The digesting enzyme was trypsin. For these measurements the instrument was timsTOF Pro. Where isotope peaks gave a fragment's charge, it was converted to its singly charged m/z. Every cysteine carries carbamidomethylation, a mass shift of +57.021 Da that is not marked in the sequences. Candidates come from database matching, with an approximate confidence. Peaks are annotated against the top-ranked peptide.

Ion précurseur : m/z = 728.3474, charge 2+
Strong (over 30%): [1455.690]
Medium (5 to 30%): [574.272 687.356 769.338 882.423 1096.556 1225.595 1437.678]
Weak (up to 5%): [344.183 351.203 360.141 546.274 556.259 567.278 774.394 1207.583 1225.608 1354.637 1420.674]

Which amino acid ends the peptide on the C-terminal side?
That is lysine (K).

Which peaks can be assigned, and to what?
351.203 (y3 +GFK) | 567.278 (y5 +SE) | 769.338 (y7 +SD) | 882.423 (y8 +I) | 1096.556 (y9 +K[hydroxyisobutyryl]) | 1225.595 (y10 +E) | 1354.637 (y11 +E) | 360.141 (b3 +TEE) | 574.272 (b4 +K[hydroxyisobutyryl]) | 687.356 (b5 +I) | 774.394 (b6 +S) | 1207.583 (y10-H2O) | 556.259 (b4-H2O) | 546.274 (a4) | 1455.690 (precursor) | 344.183 (int. EK[hydroxyisobutyryl])

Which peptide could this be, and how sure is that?
  TEEK[hydroxyisobutyryl]ISDSEGFK	0.90

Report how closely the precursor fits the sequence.
The expected m/z is 728.3461, making the error +1.8 ppm.

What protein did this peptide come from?
Splicing factor, proline- and glutamine-rich (Sfpq, Q8VIJ6), residues 260 to 271.

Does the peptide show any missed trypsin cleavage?
Missed sites: 0.

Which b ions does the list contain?
b3, b4, b5 and b6.